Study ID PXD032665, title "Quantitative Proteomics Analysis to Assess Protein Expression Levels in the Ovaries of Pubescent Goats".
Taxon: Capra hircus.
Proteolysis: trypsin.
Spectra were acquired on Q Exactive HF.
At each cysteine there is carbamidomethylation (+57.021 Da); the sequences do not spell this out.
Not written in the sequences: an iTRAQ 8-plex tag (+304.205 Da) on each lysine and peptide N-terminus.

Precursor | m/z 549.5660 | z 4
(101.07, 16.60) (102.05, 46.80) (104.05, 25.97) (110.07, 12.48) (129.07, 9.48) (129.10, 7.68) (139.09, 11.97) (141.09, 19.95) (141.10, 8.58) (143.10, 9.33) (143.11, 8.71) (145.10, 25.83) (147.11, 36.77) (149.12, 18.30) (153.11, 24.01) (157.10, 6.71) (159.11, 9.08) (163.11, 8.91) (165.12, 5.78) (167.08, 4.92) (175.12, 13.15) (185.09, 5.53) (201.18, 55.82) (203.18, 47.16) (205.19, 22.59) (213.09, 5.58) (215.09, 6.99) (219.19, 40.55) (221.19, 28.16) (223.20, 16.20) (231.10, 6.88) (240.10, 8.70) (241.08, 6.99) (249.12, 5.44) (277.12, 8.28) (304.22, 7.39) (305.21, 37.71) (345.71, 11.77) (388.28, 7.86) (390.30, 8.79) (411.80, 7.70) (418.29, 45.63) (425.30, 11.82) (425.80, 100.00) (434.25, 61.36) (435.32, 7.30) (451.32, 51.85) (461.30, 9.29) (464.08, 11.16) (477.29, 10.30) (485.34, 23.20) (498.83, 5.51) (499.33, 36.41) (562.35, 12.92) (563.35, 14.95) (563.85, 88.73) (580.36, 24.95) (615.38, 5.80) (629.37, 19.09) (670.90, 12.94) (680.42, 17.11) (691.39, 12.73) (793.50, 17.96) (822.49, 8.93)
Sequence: LKFEMTEQEK - 99%
Modified residues: only the fixed ones
Explained intensity: 43%
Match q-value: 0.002
Source protein: Sarcolemmal membrane-associated protein (SLMAP, A0A452E036)
Protein's organism: Capra hircus
Observed mass: 2194.235 Da
Explained peaks:
| m/z | ion |
|---|---|
| 101.07 | immonium Q |
| 102.05 | immonium E |
| 104.05 | immonium M |
| 305.21 | tag ion |
| 345.71 | y3-H2O²⁺ |
| 390.30 | a1 |
| 418.29 | b1 |
| 425.80 | b2²⁺ |
| 451.32 | y1 |
| 499.33 | b3²⁺ |
| 562.35 | y2-H2O |
| 563.85 | b4²⁺ |
| 580.36 | y2 |
| 629.37 | b5²⁺ |
| 670.90 | b6-H2O²⁺ |
| 691.39 | y3-NH3 |